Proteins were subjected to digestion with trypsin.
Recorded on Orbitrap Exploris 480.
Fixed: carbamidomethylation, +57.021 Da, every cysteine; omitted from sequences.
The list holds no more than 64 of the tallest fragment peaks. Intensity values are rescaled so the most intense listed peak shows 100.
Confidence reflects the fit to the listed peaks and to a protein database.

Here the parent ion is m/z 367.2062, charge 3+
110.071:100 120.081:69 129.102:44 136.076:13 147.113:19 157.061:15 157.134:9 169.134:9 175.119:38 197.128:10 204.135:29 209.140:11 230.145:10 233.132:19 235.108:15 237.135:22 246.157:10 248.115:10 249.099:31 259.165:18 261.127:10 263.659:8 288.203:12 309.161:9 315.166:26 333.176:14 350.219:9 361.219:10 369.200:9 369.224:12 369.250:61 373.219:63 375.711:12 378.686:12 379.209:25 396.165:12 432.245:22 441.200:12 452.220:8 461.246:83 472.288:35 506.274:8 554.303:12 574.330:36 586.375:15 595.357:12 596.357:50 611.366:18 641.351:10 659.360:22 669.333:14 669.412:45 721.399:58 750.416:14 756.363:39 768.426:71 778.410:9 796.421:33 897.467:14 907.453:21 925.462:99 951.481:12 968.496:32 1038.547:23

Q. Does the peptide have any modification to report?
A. No, none.

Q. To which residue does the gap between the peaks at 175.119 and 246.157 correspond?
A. Difference 71.038, in line with alanine (A) (residue mass 71.037).

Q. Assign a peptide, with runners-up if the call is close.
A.
1) IQHFISQAR	95%

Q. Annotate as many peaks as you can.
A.
* 175.119 = y1
* 246.157 = y2
* 461.246 = y4
* 574.330 = y5
* 721.399 = y6
* 379.209 = b3
* 110.071 = immonium H
* 120.081 = immonium F
Likely co-fragmented peptide: HVLHTAHELVEGK (4+, m/z 368.20): y1 147.113, y2 204.135, b2 237.135, y3 333.176, b3 350.219, y4 432.245, b6 659.360, b7 796.421, b8 925.462, b9 1038.547